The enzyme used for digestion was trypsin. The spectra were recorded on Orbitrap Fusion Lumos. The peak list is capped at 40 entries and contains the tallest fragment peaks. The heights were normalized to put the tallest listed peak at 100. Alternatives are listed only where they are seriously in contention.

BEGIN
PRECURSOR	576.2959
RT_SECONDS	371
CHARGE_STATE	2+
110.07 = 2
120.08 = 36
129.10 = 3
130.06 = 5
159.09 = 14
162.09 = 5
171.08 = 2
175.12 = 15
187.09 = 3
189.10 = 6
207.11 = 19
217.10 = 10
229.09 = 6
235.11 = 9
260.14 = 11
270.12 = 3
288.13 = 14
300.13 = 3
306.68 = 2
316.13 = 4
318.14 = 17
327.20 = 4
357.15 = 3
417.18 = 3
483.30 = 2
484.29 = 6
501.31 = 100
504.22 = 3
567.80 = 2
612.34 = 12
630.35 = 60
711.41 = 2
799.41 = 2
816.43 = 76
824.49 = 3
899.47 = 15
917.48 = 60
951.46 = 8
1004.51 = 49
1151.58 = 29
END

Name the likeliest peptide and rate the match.
FSTWEPTKR
Probability correct: 99%
Close rivals: none

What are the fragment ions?
immonium F: 120.08
immonium W: 159.09
y1: 175.12
a2: 207.11
b2-H2O: 217.10
b2: 235.11
int(TW-CO): 260.14
int(TW-H2O): 270.12
int(TW): 288.13
y5-H2O²⁺: 306.68
int(WE): 316.13
b3-H2O: 318.14
int(PTK): 327.20
int(TWE): 417.18
y4-H2O: 483.30
y4-NH3: 484.29
y4: 501.31
b4-H2O: 504.22
y5-H2O: 612.34
y5: 630.35
y6-NH3: 799.41
y6: 816.43
y7-H2O: 899.47
y7: 917.48
y8: 1004.51
precursor: 1151.58